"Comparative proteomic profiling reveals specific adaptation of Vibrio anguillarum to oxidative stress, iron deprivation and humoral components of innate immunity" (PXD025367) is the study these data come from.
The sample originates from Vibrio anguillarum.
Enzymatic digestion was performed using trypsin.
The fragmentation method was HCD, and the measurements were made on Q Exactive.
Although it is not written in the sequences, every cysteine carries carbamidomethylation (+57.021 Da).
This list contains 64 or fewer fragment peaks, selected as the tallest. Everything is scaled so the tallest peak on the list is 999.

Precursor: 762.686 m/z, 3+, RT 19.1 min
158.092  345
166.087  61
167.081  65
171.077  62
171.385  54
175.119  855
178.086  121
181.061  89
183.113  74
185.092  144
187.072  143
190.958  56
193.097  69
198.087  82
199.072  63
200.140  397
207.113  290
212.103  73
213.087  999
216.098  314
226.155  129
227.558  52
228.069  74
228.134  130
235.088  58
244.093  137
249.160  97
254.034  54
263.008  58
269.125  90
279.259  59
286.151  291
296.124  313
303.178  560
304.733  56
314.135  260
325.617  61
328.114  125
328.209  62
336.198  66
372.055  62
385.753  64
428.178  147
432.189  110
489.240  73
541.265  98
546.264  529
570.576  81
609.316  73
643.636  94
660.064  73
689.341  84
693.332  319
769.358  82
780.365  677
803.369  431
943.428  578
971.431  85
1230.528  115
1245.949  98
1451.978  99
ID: KPNGYQDPDTNIYSFGGEQR
Chance of being right: 0.99
Modified residues: none
Monoisotopic mass: 2285.0349 Da
Matched intensity: 76%
Bonds covered: 9 of 19
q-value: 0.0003
Observed mass: 2285.036 Da
Interpreted peaks:
158.092	y1-NH3
175.119	y1
185.092	int. DP-CO
187.072	int. GE
198.087	int. TN-H2O
200.140	int. NI-CO
212.103	int. PN
213.087	int. DP
216.098	int. TN
226.155	b2
228.134	int. NI
244.093	int. QD
269.125	int. PNG
286.151	y2-NH3
296.124	int. PDT-H2O
303.178	y2
314.135	int. PDT
328.114	int. DPD
428.178	int. PDTN
432.189	int. PNGY
489.240	y4
541.265	int. PDTNI
546.264	y5
693.332	y6
780.365	y7
803.369	b7
943.428	y8